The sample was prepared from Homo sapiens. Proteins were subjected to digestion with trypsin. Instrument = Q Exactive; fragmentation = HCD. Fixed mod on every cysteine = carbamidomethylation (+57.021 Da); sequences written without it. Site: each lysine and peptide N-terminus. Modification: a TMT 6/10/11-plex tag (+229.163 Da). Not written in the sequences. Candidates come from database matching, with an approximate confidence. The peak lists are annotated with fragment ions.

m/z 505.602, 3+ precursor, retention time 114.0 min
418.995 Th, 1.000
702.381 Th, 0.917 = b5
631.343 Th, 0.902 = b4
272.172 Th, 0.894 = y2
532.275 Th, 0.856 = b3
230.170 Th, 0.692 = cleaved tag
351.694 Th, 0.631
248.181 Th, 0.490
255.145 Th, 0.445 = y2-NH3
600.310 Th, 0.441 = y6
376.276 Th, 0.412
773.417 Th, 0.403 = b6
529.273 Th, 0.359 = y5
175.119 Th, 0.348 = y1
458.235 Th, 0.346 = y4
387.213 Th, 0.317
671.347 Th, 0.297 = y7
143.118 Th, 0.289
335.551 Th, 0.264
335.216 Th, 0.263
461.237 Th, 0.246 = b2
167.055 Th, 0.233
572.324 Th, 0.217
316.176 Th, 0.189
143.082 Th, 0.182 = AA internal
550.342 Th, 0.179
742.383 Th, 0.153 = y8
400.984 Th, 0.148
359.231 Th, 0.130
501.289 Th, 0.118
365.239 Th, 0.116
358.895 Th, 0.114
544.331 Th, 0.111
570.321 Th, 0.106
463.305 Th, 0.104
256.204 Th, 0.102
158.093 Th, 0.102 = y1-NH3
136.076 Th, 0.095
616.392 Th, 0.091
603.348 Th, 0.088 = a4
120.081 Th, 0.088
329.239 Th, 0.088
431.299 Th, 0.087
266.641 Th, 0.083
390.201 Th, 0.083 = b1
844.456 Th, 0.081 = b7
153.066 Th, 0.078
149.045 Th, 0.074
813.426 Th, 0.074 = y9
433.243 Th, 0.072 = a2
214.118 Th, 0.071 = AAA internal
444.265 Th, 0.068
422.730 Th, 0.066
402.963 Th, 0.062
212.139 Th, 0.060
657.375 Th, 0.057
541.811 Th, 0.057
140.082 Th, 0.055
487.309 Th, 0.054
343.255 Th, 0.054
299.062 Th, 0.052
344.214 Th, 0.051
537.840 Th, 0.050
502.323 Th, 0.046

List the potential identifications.
CAAVAAAAAAGEPR
Chance of being right: 0.99

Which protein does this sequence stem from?
Inositol-trisphosphate 3-kinase A (ITPKA, P23677), residues 42 to 55.

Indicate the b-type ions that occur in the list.
b1, b2, b3, b4, b5, b6 and b7.

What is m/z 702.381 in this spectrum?
The annotation at m/z 702.381 is b5, which stands for the first 5 residues (CAAVA), charge 1+.